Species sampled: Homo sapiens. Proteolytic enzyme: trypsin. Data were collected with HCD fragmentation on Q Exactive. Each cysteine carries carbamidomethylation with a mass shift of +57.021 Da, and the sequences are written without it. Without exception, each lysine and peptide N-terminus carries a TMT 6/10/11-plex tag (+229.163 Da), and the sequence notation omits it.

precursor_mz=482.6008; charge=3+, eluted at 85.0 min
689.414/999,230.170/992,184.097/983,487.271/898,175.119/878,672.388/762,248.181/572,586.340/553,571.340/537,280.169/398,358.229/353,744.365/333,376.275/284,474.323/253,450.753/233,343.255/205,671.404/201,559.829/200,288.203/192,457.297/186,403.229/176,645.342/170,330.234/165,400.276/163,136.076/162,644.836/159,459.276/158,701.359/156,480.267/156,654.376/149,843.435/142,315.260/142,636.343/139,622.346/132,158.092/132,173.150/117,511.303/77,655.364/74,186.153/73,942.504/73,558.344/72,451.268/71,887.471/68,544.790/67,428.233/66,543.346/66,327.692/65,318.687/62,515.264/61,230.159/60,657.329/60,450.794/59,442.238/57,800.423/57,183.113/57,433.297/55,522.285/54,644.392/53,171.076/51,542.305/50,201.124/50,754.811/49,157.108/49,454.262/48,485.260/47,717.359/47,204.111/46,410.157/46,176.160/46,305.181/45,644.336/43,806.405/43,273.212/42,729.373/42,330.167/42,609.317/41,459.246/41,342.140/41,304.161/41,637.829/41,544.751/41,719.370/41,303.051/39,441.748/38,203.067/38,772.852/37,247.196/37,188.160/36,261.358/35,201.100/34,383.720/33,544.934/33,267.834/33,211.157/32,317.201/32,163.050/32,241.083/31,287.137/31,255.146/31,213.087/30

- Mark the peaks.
    175.119 y1 +R
  304.161 y2 +E
  403.229 y3 +V
  280.169 y4 2+ +R
  480.267 y8 2+
  544.790 y9 2+ +E
  358.229 b1 +Q
  487.271 b2 +E
  586.340 b3 +V
  887.471 b6 +VSD
  522.285 b7 2+ +R
  636.343 b9 2+ +VE
  157.108 y1-H2O
  158.092 y1-NH3
  287.137 y2-NH3
  542.305 y4-NH3
  657.329 y5-NH3
  744.365 y6-NH3
  843.435 y7-NH3
  942.504 y8-NH3
  330.234 a1
  459.276 a2
  558.344 a3
  230.170 tag ion

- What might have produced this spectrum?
  QEVVSDRVER
How sure: 99%

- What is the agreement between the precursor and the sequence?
  Computed m/z 482.6018, giving -2.2 ppm error.

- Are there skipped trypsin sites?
  Uncut after R7; total 1.